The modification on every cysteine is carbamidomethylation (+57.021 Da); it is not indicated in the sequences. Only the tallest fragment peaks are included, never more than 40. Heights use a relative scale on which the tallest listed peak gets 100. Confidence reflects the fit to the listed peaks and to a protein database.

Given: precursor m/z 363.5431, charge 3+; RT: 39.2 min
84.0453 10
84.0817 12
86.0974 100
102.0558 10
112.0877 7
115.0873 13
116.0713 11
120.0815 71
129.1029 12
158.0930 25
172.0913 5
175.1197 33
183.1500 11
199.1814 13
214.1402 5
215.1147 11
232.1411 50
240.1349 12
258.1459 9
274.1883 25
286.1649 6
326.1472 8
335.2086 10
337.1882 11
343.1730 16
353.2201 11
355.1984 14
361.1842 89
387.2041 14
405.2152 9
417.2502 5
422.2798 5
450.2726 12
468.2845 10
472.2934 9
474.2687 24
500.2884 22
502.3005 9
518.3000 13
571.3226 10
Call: EKIFPIEGR, probability 99%
Mods: none | Chemical formula: C50H81N13O14 | Calculated mass: 1087.6026 Da | Bonds covered: 6 of 8 | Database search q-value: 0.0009 | From protein: Hydrazine synthase subunit alpha (kuste2861, Q1Q0T2) | Protein positions: 761-769 | Organism: Kuenenia stuttgartiensis
Fragment ions: 84.05 [E-H2O immonium]; 84.08 [K-NH3 immonium]; 86.10 [L/I immonium]; 102.06 [a(1)]; 112.09 [R-NH3 immonium]; 120.08 [F immonium]; 158.09 [y(1)-NH3]; 172.09 [y(3)-H2O++]; 175.12 [y(1)]; 215.11 [y(2)-NH3]; 232.14 [y(2)]; 240.13 [b(2)-H2O]; 258.15 [b(2)]; 286.16 [y(5)++]; 343.17 [y(3)-H2O]; 353.22 [b(3)-H2O]; 361.18 [y(3)]; 474.27 [y(4)]; 500.29 [b(4)-H2O]; 518.30 [b(4)]; 571.32 [y(5)]

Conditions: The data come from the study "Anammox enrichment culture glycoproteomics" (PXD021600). Organisms in this study: Candidatus Kuenenia stuttgartensis and Candidatus Brocadia sapporoensis. The sample: material: enrichment culture biomass. Proteins were subjected to digestion with trypsin. For these measurements the instrument was Q Exactive and fragmentation was done by HCD.